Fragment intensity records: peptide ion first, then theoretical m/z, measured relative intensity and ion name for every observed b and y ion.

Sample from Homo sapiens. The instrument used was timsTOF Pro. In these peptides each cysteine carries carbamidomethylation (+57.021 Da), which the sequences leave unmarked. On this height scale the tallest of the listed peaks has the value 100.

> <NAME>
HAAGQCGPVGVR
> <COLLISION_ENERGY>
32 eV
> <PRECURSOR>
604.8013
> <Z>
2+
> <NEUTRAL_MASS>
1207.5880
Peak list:
m/z 209.103: 46 b2
m/z 280.140: 63 b3
m/z 331.209: 100 y3
m/z 337.162: 39 b4
m/z 584.352: 33 y6
m/z 744.382: 70 y7
m/z 872.441: 100 y8
m/z 929.462: 30 y9
m/z 1000.499: 82 y10
m/z 1071.536: 78 y11

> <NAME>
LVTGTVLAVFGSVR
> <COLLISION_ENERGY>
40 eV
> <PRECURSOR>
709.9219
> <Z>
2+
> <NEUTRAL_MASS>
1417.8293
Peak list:
m/z 213.160: 35 b2
m/z 274.187: 18 y2
m/z 314.207: 23 b3
m/z 361.219: 7 y3
m/z 371.229: 16 b4
m/z 418.241: 17 y4
m/z 472.277: 32 b5
m/z 565.309: 21 y5
m/z 571.345: 9 b6
m/z 664.378: 74 y6
m/z 684.429: 12 b7
m/z 735.415: 100 y7
m/z 755.466: 7 b8
m/z 848.499: 38 y8
m/z 947.567: 18 y9
m/z 1048.615: 9 y10
m/z 1105.636: 39 y11
m/z 1206.684: 21 y12
m/z 1305.753: 20 y13

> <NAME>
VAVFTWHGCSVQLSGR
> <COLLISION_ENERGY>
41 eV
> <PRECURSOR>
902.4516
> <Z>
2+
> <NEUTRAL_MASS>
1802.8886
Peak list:
m/z 232.140: 72 y2
m/z 518.297: 100 b5
m/z 560.315: 58 y5
m/z 659.383: 16 y6
m/z 746.416: 45 y7
m/z 841.436: 17 b7
m/z 906.446: 61 y8
m/z 963.468: 75 y9
m/z 1100.527: 84 y10

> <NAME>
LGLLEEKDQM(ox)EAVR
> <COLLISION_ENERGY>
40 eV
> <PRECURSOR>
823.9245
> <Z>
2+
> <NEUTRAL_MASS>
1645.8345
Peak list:
m/z 284.197: 94 b3
m/z 345.224: 100 y3
m/z 526.324: 35 b5
m/z 621.302: 81 y5
m/z 655.366: 35 b6
m/z 749.361: 75 y6
m/z 783.461: 59 b7
m/z 864.388: 68 y7
m/z 898.488: 42 b8
m/z 992.483: 72 y8
m/z 1026.547: 16 b9
m/z 1121.526: 85 y9
m/z 1250.568: 32 y10
m/z 1302.625: 71 b11